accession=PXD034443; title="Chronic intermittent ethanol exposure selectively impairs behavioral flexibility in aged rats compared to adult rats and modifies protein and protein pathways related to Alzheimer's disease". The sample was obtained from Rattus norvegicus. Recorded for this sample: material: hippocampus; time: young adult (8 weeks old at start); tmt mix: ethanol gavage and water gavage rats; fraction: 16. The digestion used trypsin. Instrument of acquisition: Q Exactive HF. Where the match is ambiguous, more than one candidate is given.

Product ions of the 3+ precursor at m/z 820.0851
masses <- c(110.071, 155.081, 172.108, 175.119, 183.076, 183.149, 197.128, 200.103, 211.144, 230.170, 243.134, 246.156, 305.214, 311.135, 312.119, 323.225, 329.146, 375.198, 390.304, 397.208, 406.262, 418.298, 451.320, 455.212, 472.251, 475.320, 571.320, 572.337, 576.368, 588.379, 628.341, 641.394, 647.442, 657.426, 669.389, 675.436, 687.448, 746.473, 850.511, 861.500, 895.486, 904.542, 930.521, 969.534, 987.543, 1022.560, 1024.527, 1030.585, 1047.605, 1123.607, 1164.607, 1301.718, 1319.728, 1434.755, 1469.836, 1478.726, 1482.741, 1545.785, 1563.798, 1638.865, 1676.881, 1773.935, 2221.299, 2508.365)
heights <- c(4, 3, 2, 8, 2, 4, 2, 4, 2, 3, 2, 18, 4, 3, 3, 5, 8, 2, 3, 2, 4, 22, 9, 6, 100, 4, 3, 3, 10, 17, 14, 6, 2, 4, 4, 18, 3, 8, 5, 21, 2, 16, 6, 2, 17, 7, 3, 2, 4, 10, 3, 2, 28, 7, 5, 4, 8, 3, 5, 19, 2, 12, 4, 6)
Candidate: QAEIENPLEDPVTGDYVHK[TMTpro] 0.99
PTMs: a TMTpro tag on K19; Elemental formula: C102[13C]7H169N25[15N]2O37; Theoretical neutral mass: 2457.2348 Da; Precursor mass error: -0.6 ppm; Intensity explained: 28%; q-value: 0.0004; Source protein: V-type proton ATPase 116 kDa subunit a 1 (Atp6v0a1, P25286); Location: 199-217
Explained peaks: 110.07 is immonium H | 172.11 is a2 | 183.08 is b2-NH3 | 200.10 is b2 | 305.21 is whole tag | 311.14 is b3-H2O | 312.12 is b3-NH3 | 329.15 is b3 | 451.32 is y1 | 455.21 is int(PLED) | 588.38 is y2 | 687.45 is y3 | 850.51 is y4 | 1022.56 is y6 | 1123.61 is y7 | 1301.72 is y9-H2O | 1319.73 is y9 | 1434.76 is y10 | 1545.79 is y11-H2O | 1563.80 is y11 | 1676.88 is y12 | 1773.94 is y13